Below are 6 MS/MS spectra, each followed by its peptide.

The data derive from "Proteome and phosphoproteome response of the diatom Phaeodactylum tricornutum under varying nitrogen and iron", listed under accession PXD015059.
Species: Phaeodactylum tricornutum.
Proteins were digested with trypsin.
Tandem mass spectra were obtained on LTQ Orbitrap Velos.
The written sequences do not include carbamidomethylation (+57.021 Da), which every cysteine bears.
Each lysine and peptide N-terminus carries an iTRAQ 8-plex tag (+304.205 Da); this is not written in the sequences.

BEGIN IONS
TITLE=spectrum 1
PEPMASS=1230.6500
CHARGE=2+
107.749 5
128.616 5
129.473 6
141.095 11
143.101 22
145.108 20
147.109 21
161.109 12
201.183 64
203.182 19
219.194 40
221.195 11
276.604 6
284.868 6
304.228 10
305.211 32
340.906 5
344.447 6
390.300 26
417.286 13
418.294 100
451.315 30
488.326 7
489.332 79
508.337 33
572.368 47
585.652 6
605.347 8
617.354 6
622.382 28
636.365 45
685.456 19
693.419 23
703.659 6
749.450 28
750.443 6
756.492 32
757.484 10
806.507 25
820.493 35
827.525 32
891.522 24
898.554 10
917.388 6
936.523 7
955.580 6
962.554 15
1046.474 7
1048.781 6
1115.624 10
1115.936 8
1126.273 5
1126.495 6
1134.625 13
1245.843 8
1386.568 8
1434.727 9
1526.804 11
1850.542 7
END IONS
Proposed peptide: LAM(+15.99)LAAAGCM(+15.99)AQELANGK
Probability: 0.99
Intensity explained: 62%
Order taken from the database: G8-M10, A11-E13
Assignments: y1+ 451.315; y2+ 508.337; y3+ 622.382; y4+ 693.419; y5+ 806.507; y8+ 1134.625; b1+ 418.294; b2+ 489.332; b3+ 636.365; b4+ 749.450; b5+ 820.493; b6+ 891.522; b7+ 962.554; y3-NH3+ 605.347; y11-CH4SO+ 1434.727; b3-CH4SO+ 572.368; b4-CH4SO+ 685.456; b5-CH4SO+ 756.492; b6-CH4SO+ 827.525; b8-CH4SO+ 955.580; a1+ 390.300; cleaved tag 305.211

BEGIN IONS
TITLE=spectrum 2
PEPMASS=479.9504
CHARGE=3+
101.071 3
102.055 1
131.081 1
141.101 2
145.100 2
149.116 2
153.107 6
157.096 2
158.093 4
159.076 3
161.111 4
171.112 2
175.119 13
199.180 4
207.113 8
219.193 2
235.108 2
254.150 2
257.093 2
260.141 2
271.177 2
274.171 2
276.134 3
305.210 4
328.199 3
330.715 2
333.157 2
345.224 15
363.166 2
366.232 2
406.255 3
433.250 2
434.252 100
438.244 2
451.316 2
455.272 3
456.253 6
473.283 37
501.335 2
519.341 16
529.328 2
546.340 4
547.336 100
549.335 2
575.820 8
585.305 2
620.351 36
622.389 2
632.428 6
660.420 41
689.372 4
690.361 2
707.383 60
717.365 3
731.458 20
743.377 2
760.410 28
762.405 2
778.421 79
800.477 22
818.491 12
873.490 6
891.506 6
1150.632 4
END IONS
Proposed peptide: ELIASFQGLR
Probability: 0.99
Intensity explained: 91%
Order taken from the database: none
Assignments: y1+ 175.119; y3+ 345.224; y4+ 473.283; y5+ 620.351; y6+ 707.383; y7+ 778.421; y8+ 891.506; b1+ 434.252; b2+ 547.336; b3+ 660.420; b4+ 731.458; b5+ 818.491; b8+ 1150.632; y1-NH3+ 158.093; y2-NH3+ 271.177; y3-NH3+ 328.199; y4-H2O+ 455.272; y4-NH3+ 456.253; y6-H2O+ 689.372; y6-NH3+ 690.361; y7-H2O+ 760.410; y8-H2O+ 873.490; b2-H2O+ 529.328; b5-H2O+ 800.477; a1+ 406.255; a2+ 519.341; a3+ 632.428; internal-AS-CO 131.081; internal-AS 159.076; internal-GL 171.112; internal-SF-CO 207.113; internal-SF 235.108; internal-FQ 276.134; internal-FQG 333.157; internal-SFQ 363.166; Q immonium 101.071; E immonium 102.055; cleaved tag 305.210

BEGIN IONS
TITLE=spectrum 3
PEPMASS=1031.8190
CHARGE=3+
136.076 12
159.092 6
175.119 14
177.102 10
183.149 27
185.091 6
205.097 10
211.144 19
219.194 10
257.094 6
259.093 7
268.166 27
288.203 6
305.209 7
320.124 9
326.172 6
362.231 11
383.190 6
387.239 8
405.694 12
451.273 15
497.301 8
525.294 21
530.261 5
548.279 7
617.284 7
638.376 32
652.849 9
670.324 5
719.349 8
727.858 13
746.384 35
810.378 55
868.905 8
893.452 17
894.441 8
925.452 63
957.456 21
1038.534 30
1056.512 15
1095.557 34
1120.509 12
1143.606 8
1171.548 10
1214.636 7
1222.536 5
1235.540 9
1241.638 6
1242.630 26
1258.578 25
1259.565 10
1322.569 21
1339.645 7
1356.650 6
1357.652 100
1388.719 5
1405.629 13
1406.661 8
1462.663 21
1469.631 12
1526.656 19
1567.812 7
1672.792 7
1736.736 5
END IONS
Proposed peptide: GYIGDDIGFDPLGFSDYFPM(+15.99)DYLR
Probability: 0.99
Intensity explained: 81%
Order taken from the database: G4-D6, P11-L12, P19-D21
Assignments: y1+ 175.119; y2+ 288.203; y3+ 451.273; y6+ 810.378; y6++ 405.694; y7+ 957.456; y8+ 1120.509; y9+ 1235.540; y10+ 1322.569; y11+ 1469.631; y12+ 1526.656; y14++ 868.905; b1+ 362.231; b2+ 525.294; b3+ 638.376; b6+ 925.452; b7+ 1038.534; b8+ 1095.557; b9+ 1242.630; b10+ 1357.652; b12+ 1567.812; y4-H2O+ 548.279; y6-CH4SO+ 746.384; y7-CH4SO+ 893.452; y8-CH4SO+ 1056.512; y11-CH4SO+ 1405.629; y12-CH4SO+ 1462.663; y14-CH4SO+ 1672.792; b10-H2O+ 1339.645; a2+ 497.301; a9+ 1214.636; internal-GF-CO 177.102; internal-PL-CO 183.149; internal-GF 205.097; internal-PL 211.144; internal-PLG 268.166; internal-GFD 320.124; internal-DPL 326.172; internal-DPLG 383.190; Y immonium 136.076; cleaved tag 305.209

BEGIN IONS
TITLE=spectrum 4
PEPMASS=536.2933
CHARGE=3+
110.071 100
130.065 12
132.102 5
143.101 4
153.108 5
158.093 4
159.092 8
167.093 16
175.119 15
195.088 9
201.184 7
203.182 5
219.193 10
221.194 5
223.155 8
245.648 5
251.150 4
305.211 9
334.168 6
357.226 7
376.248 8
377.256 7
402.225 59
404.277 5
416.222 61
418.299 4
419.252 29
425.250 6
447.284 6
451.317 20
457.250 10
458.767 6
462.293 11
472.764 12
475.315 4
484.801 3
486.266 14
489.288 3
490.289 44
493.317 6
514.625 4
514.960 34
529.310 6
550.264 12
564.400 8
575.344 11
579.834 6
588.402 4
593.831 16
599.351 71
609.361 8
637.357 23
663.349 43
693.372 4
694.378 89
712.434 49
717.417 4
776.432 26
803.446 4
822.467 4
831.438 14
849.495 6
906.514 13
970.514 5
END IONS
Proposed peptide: NAFGHILEM(+15.99)VR
Probability: 0.99
Intensity explained: 76%
Order taken from the database: M9-V10
Assignments: y1+ 175.119; y4+ 550.264; y5+ 663.349; y6+ 776.432; y7++ 457.250; y8+ 970.514; b1+ 419.252; b2+ 490.289; b3+ 637.357; b4+ 694.378; b5+ 831.438; b5++ 416.222; b6++ 472.764; b7++ 529.310; b8++ 593.831; y1-NH3+ 158.093; y3-CH4SO+ 357.226; y4-CH4SO+ 486.266; y5-CH4SO+ 599.351; y6-CH4SO+ 712.434; y7-CH4SO+ 849.495; y7-CH4SO++ 425.250; y8-CH4SO+ 906.514; a2+ 462.293; a3+ 609.361; a5+ 803.446; prec-CH4SO+++ 514.960; internal-GH-CO 167.093; internal-GH 195.088; internal-HI-CO 223.155; internal-HI 251.150; H immonium 110.071; cleaved tag 305.211

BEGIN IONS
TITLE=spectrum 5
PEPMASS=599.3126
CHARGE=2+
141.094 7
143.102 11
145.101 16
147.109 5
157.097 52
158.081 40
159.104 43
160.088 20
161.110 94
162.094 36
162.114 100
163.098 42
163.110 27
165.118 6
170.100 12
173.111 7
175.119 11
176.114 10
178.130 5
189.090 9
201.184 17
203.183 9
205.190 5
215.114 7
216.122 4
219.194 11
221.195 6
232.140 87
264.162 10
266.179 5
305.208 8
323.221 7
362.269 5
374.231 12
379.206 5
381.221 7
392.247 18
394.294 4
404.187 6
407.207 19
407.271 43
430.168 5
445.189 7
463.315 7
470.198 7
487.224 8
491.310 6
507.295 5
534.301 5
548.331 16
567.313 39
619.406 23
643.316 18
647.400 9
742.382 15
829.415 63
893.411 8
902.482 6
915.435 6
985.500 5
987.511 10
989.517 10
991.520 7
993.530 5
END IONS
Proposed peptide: SVGVM(+15.99)GDGR
Probability: 0.90
Intensity explained: 24%
Order taken from the database: G6-D7
Assignments: y1+ 175.119; y2+ 232.140; y4+ 404.187; b1+ 392.247; b2+ 491.310; b3+ 548.331; b4+ 647.400; y2-NH3+ 215.114; y5-CH4SO+ 487.224; y7-CH4SO+ 643.316; y8-CH4SO+ 742.382; b7-CH4SO+ 902.482; a2+ 463.315; a4+ 619.406; prec-CH4SO++ 567.313

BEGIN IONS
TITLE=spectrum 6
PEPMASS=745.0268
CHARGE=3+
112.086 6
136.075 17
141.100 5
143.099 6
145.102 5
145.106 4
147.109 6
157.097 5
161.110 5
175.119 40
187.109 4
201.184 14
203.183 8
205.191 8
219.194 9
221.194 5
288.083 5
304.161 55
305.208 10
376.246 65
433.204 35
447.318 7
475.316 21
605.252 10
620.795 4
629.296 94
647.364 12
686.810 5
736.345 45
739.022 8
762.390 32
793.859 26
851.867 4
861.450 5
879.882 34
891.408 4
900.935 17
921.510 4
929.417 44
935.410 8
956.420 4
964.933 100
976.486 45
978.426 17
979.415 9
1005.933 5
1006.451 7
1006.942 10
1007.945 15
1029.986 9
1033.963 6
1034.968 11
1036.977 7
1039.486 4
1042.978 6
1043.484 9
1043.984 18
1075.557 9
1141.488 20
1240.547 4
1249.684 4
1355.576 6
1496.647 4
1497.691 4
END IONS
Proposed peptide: AVGDDVDVYSFRGDEER
Probability: 0.99
Intensity explained: 67%
Order taken from the database: G3-D4, Y9-R12, G13-D14
Assignments: y1+ 175.119; y2+ 304.161; y3+ 433.204; y5+ 605.252; y10++ 629.296; y11++ 686.810; y12++ 736.345; y13++ 793.859; y15++ 879.882; y16++ 929.417; b1+ 376.246; b2+ 475.316; b4+ 647.364; b5+ 762.390; b7+ 976.486; b8+ 1075.557; b14++ 900.935; b16++ 1029.986; y8-NH3+ 978.426; y9-NH3+ 1141.488; y10-NH3+ 1240.547; y11-NH3+ 1355.576; a2+ 447.318; prec-H2O+++ 739.022; internal-VG 157.097; internal-GDD 288.083; R-NH3 immonium 112.086; Y immonium 136.075